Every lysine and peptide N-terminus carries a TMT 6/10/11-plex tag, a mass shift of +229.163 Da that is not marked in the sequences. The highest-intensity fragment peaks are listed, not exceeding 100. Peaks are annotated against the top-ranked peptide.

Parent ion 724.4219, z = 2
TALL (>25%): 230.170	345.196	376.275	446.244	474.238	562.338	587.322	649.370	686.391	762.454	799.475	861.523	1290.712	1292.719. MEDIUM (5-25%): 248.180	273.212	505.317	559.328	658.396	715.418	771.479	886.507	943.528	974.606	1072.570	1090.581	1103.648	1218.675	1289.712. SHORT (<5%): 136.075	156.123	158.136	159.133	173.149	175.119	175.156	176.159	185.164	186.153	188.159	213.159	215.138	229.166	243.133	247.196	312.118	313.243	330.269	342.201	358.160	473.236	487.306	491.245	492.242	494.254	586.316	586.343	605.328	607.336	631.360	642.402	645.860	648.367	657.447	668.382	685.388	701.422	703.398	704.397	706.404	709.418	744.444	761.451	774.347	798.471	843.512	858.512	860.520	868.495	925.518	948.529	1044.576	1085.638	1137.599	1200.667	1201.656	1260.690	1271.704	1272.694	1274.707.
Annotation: [(376.275, "y1 +K"), (505.317, "y2 +E"), (562.338, "y3 +G"), (649.370, "y4 +S"), (762.454, "y5 +I"), (861.523, "y6 +V"), (974.606, "y7 +I"), (1103.648, "y8 +E"), (345.196, "b1 +D"), (474.238, "b2 +E"), (587.322, "b3 +I"), (686.391, "b4 +V"), (799.475, "b5 +I"), (886.507, "b6 +S"), (943.528, "b7 +G"), (1072.570, "b8 +E"), (487.306, "y2-H2O"), (631.360, "y4-H2O"), (744.444, "y5-H2O"), (843.512, "y6-H2O"), (1085.638, "y8-H2O"), (668.382, "b4-H2O"), (868.495, "b6-H2O"), (925.518, "b7-H2O"), (446.244, "a2"), (559.328, "a3"), (658.396, "a4"), (771.479, "a5"), (858.512, "a6"), (1044.576, "a8"), (715.418, "precursor-H2O++"), (185.164, "internal IV-CO"), (213.159, "internal IV"), (215.138, "internal EI-CO"), (243.133, "internal EI"), (342.201, "internal EIV"), (230.170, "intact tag")]
ID: DEIVISGEK, probability 0.99
Mods: only the fixed ones
Cleavages seen: 8 of 8
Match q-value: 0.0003
Observed mass: 1446.829 Da

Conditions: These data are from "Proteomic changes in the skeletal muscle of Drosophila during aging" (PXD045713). The sample originates from Drosophila melanogaster. Sample conditions: run type: fraction series; strain: w1118; material: thorax (skeletal muscle), male; mixed conditions: age 1 week and 8 weeks; fraction: 4. Proteolytic enzyme: trypsin. For these measurements the instrument was Orbitrap Fusion and fragmentation was done by HCD.